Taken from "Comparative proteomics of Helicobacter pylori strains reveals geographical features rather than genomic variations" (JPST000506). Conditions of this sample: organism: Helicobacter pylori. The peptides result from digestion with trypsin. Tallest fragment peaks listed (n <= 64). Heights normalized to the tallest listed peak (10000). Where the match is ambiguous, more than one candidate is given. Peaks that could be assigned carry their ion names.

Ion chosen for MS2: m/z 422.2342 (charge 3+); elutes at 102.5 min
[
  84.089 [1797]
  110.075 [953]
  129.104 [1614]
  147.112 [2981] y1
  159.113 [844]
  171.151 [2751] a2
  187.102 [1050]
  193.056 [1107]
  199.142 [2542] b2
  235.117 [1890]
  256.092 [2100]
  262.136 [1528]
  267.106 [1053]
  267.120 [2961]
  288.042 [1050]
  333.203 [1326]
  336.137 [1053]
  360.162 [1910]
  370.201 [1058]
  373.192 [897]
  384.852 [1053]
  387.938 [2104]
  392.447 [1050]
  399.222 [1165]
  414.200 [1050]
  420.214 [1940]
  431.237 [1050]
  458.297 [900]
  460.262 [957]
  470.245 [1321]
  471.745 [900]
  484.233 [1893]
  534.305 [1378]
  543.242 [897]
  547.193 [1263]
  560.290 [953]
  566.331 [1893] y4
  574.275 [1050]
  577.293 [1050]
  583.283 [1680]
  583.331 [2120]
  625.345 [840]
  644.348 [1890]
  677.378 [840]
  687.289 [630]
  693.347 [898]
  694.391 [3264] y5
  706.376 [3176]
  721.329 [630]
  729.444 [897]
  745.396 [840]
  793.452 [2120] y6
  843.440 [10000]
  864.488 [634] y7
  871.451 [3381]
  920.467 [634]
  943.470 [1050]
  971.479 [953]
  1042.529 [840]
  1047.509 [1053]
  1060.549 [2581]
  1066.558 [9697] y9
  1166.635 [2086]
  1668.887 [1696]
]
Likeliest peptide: VVDSAVQK[+57.0215]AYK
P(correct): 70%
Measured neutral mass: 1263.681 Da